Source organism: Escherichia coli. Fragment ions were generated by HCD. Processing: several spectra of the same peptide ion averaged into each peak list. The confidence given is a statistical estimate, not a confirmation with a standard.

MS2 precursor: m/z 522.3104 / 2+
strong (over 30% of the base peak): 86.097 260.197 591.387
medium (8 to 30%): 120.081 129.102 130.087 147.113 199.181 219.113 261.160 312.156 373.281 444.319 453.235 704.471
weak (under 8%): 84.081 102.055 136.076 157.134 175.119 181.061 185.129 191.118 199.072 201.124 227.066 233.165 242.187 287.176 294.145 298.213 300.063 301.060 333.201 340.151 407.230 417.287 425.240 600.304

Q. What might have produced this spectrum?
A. Q[Gln->pyro-Glu]DIIFAILK - 99%

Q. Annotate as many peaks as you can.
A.
mz,ion
86.10,Imm-L/I
591.39,y5
260.20,y2
147.11,y1
219.11,internal FA
444.32,y4
120.08,Imm-F
129.10,y1-H2O
704.47,y6
312.16,a3
261.16,internal IF
373.28,y3
130.09,y1-NH3
453.24,b4
425.24,a4
185.13,internal AI
340.15,b3
233.17,internal IF-CO
227.07,b2
191.12,internal FA-CO
157.13,internal AI-CO
242.19,y2-H2O
199.07,a2
600.30,b5
298.21,internal AIL
84.08,Imm-K-NH3

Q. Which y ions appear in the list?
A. y1, y2, y3, y4, y5 and y6.

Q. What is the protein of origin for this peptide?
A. Transcription termination factor Rho (rho, P0AG30), residues 32 to 40.

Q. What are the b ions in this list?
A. b2, b3, b4 and b5.

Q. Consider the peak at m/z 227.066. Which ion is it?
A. At m/z 227.066: b2, corresponding to the first 2 residues (QD), charge 1+.